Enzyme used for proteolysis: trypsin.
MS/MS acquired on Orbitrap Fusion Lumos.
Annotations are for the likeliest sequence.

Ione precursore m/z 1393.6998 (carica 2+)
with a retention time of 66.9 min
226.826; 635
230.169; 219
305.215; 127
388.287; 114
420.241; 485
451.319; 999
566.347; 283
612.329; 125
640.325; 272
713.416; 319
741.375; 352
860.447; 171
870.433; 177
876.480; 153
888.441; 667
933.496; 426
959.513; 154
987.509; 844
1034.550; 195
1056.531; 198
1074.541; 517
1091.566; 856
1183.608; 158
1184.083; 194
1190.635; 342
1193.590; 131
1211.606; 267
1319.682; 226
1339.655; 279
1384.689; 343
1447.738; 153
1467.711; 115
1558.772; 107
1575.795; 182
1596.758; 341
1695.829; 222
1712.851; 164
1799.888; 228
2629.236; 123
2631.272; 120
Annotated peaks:
mz,ion
305.215,intact tag
420.241,b1
451.319,y1
566.347,y2
612.329,a3
640.325,b3
713.416,y3
741.375,b4
860.447,a5
870.433,b5-H2O
876.480,y4
888.441,b5
933.496,y5
959.513,a6
987.509,b6
1034.550,y6
1056.531,b7-H2O
1074.541,b7
1091.566,y7
1183.608,a8
1184.083,y18++
1190.635,y8
1193.590,b8-H2O
1211.606,b8
1319.682,y9
1339.655,b9
1384.689,prec-H2O++
1447.738,y10
1467.711,b10
1558.772,y11-NH3
1575.795,y11
1596.758,b11
1695.829,b12
1712.851,y12
1799.888,y13
Possible sequences:
- (tmtpro)-DGYTFVSHQQEVGTGYFDK(tmtpro) (confidence 0.99)
Precursor error: +0.2 ppm
Cleavages seen: 17 of 18
Stretches of unproven order: G2-Y3